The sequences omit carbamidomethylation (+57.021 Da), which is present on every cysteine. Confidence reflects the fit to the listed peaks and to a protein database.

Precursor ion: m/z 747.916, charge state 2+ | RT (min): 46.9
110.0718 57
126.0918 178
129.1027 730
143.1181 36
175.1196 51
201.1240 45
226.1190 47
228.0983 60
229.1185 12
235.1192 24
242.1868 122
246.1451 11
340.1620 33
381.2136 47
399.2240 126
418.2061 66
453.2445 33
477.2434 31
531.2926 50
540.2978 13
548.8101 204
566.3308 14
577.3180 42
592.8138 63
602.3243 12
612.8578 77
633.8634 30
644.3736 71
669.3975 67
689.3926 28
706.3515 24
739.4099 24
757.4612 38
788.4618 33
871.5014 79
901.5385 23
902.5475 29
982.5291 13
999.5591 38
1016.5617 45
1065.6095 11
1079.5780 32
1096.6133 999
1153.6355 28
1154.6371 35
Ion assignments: 175.1196 y1 +R | 418.2061 y3 +NE | 531.2926 y4 +I | 644.3736 y5 +L | 757.4612 y6 +L | 871.5014 y7 +N | 999.5591 y8 +Q | 1096.6133 y9 +P | 548.8101 y9++ | 612.8578 y10++ +K | 669.3975 y11++ +L | 399.2240 b3 +[Acetyl]-DLK | 982.5291 y8-NH3 | 1079.5780 y9-NH3 | 540.2978 y9-NH3++ | 381.2136 b3-H2O | 739.4099 p-NH3++ | 226.1190 int(PQ) | 242.1868 int(LK) | 340.1620 int(PQN) | 453.2445 int(PQNL) | 566.3308 int(PQNLL)
Sequences that fit:
1) [Acetyl]-DLKPQNLLINER (prob. 99%)
PTMs: acetylation on the N-terminus | Share of listed intensity explained: 59% | Backbone bonds with an ion: 10 of 11 | Neutral mass: 1493.817 Da | Stretches of unproven order: N10-E11

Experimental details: Organism of origin: Homo sapiens. Proteins were subjected to digestion with trypsin. Dissociation method: HCD.